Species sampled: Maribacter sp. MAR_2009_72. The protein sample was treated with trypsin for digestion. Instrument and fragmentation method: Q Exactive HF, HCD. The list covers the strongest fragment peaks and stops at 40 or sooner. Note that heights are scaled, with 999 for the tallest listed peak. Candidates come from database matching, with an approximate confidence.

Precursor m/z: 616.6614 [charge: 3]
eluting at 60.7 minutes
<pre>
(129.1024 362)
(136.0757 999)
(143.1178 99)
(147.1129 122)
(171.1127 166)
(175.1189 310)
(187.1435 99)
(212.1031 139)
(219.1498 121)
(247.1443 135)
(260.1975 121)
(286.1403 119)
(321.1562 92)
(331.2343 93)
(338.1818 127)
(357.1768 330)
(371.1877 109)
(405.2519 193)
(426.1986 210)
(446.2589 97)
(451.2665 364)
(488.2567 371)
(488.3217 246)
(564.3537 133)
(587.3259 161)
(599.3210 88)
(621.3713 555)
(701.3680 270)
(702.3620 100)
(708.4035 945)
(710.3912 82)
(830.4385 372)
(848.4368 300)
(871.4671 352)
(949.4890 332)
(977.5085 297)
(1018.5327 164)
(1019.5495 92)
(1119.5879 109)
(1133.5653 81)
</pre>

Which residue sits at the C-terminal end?
Arginine [R].

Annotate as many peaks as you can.
175.1189 is y(1), 338.1818 is y(2), 451.2665 is y(3), 564.3537 is y(4), 621.3713 is y(5), 708.4035 is y(6), 871.4671 is y(7), 1018.5327 is y(8), 1133.5653 is y(9), 405.2519 is b(3), 830.4385 is b(7), 977.5085 is b(8), 321.1562 is y(2)-NH3, 599.3210 is b(5)-NH3, 143.1178 is int(GI-CO), 171.1127 is int(GI), 212.1031 is int(PN), 426.1986 is int(PNVD), 136.0757 is imm. Y

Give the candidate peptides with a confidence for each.
KLYPNVDFYSGIIYR
Conf.: confident

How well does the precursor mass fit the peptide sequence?
The expected m/z is 616.6612, making the error +0.3 ppm.

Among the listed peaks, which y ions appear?
y1, y2, y3, y4, y5, y6, y7, y8 and y9.

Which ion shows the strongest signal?
The signal at m/z 136.0757 corresponds to imm. Y, namely the immonium ion of tyrosine.